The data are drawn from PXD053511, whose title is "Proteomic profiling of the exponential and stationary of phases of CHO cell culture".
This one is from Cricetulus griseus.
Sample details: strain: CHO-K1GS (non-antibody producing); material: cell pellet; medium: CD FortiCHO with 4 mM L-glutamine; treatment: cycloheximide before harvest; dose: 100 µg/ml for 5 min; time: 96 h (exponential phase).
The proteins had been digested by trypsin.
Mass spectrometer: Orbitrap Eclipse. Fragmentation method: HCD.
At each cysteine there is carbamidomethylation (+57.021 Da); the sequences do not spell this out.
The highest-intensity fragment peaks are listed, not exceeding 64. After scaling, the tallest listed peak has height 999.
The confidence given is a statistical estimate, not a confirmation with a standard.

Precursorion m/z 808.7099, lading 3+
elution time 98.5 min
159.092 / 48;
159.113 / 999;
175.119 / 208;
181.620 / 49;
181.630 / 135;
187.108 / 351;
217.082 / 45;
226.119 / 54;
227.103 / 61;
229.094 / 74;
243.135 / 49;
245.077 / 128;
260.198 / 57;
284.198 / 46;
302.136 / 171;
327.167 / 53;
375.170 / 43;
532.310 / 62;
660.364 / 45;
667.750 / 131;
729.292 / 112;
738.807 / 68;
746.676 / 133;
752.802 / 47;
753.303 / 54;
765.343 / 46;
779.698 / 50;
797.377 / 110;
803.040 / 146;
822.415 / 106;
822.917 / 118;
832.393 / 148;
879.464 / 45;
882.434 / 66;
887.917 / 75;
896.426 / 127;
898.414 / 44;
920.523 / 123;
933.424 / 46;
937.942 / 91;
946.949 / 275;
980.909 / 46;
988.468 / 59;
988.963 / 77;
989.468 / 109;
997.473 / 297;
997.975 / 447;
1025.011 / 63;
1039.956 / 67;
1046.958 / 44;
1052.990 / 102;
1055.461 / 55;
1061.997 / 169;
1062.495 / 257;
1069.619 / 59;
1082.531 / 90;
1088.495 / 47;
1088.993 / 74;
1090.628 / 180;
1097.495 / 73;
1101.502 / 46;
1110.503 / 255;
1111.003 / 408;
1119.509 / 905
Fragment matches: a2 (159.113), b2 (187.108), internal-DE-CO (217.082), internal-DE (245.077), y2 (260.198), internal-GII (284.198), b3 (302.136), y5 (532.310), y6 (660.364), y20+++ (746.676), y21+++ (779.698), precursor-NH3+++ (803.040), y15++ (832.393), y16-NH3++ (887.917), y16++ (896.426), y8 (920.523), y17-H2O++ (937.942), y17++ (946.949), y18-H2O++ (988.468), y18-NH3++ (988.963), y18-NH3++ isotope (989.468), y18++ (997.473), y18++ isotope (997.975), y19-H2O++ (1052.990), y19++ (1061.997), y19++ isotope (1062.495), y10 (1090.628), y20-H2O++ (1110.503), y20-NH3++ (1111.003), y20++ (1119.509)
Putative peptide: SVDETTQAMAFDGIIFQGQSLK plus a calcium ion in place of two protons (+37.947 Da), site not determined, probable, 90%